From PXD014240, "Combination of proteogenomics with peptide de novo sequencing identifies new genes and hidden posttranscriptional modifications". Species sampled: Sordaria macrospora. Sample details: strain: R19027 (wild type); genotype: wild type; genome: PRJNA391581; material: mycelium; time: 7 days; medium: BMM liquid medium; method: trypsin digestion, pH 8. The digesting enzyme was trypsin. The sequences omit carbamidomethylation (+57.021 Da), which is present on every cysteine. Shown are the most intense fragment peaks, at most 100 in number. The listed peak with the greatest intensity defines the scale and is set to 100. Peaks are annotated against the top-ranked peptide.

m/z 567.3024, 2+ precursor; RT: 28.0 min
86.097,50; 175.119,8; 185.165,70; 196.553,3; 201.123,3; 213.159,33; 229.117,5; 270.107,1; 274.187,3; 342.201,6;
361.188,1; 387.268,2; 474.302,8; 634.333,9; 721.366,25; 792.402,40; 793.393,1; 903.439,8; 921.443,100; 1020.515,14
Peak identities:
y1	175.119
y2	274.187
y3	387.268
y4	474.302
y5	634.333
y6	721.366
y6^2+	361.188
y7	792.402
y8	921.443
y9	1020.515
b2	213.159
b3	342.201
y8-H2O	903.439
a2	185.165
int(SL)	201.123
int(VE)	229.117
imm. L/I	86.097
First choice: IVEASCSLVR
Probability correct: 99%
Molecular formula: C47H84N14O16S | Mass error: -0.7 ppm